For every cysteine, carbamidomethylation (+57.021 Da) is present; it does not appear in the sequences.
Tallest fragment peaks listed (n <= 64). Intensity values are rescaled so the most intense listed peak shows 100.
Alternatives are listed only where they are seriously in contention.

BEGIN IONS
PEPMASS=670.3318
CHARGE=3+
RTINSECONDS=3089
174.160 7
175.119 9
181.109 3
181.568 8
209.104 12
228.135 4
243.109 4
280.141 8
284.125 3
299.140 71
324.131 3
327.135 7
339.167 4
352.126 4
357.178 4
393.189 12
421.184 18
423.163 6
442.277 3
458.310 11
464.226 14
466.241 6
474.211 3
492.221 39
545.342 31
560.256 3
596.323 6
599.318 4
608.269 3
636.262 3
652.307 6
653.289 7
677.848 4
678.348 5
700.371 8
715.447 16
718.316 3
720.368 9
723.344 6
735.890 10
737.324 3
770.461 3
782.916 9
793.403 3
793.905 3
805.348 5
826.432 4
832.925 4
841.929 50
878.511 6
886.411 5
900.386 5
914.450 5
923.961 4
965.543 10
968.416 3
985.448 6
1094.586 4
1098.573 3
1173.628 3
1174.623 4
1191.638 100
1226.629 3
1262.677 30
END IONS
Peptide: YYPDAHAPESYK(ac)SGLLR
ID confidence: 99%
Chemical formula: C92H133N23O28; Precursor mass error: +2.3 ppm; Share of listed intensity explained: 72%; Source protein: Protein TED1 (TED1, P40533); Residues: 333-349; Organism: Saccharomyces cerevisiae; Measured neutral mass: 2007.974 Da
Peaks accounted for:
175.119 y(1)
181.109 AH-CO internal
209.104 AH internal
280.141 AHA internal
284.125 PDA internal
299.140 a(2)
324.131 DAH internal
327.135 b(2)
421.184 PDAH internal
458.310 y(4)
492.221 PDAHA internal
545.342 y(5)
596.323 y(10) 2+
700.371 y(12) 2+
715.447 y(6)
735.890 y(13) 2+
793.403 y(14) 2+
793.905 y(14) 2+ iso1
832.925 y(15)-H2O 2+
841.929 y(15) 2+
878.511 y(7)
914.450 y(16)-H2O 2+
965.543 y(8)
1094.586 y(9)
1173.628 y(10)-H2O
1174.623 y(10)-H2O iso1
1191.638 y(10)
1262.677 y(11)

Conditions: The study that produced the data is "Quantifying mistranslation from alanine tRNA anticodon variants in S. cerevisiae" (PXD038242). In terms of species, the sample is from Saccharomyces cerevisiae. Recorded for this sample: material: cells; medium: medium lacking leucine and uracil. The protein sample was treated with trypsin for digestion. Instrument: Orbitrap Eclipse; fragmentation: HCD.